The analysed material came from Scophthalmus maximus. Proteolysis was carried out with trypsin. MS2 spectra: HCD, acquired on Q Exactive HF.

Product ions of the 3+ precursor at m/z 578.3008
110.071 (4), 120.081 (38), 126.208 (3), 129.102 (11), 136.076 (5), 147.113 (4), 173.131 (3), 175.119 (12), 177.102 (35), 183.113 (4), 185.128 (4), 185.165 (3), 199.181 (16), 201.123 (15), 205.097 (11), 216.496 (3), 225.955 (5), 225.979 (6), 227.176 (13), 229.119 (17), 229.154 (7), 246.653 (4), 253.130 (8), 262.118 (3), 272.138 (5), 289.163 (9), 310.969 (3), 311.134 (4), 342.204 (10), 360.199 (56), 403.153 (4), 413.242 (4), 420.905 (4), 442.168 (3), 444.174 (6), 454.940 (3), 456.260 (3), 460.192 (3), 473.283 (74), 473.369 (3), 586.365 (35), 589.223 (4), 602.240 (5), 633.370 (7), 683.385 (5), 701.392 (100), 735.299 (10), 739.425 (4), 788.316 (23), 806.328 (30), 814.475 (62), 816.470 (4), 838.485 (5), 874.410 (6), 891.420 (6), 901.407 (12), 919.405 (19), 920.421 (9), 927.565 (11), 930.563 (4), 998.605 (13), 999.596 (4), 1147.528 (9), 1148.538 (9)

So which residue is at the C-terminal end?
R, that is, arginine.

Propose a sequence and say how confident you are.
GFGTDEQAIIDILANR (almost certain, 99%)

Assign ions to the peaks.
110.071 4 ?
120.081 38 imm(F)
126.208 3 ?
129.102 11 ?
136.076 5 ?
147.113 4 ?
173.131 3 ?
175.119 12 y1
177.102 35 a2
183.113 4 ?
185.128 4 AI internal
185.165 3 ?
199.181 16 II-28 internal
201.123 15 ID-28 internal
205.097 11 b2
216.496 3 ?
225.955 5 ?
225.979 6 ?
227.176 13 II internal
229.119 17 ID internal
229.154 7 ?
246.653 4 ?
253.130 8 ?
262.118 3 b3
272.138 5 y2-17
289.163 9 y2
310.969 3 ?
311.134 4 ?
342.204 10 IID internal
360.199 56 y3
403.153 4 ?
413.242 4 AIID internal
420.905 4 ?
442.168 3 ?
444.174 6 DEQA internal
454.940 3 ?
456.260 3 y4-17
460.192 3 b5-18
473.283 74 y4
473.369 3 ?
586.365 35 y5
589.223 4 b6-18
602.240 5 ?
633.370 7 ?
683.385 5 y6-18
701.392 100 y6
735.299 10 b7
739.425 4 ?
788.316 23 b8-18
806.328 30 b8
814.475 62 y7
816.470 4 ?
838.485 5 ?
874.410 6 ?
891.420 6 a9
901.407 12 b9-18
919.405 19 b9
920.421 9 ?
927.565 11 y8
930.563 4 ?
998.605 13 y9
999.596 4 ?
1147.528 9 b11
1148.538 9 b11+i

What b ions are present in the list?
b2, b3, b7, b8, b9 and b11.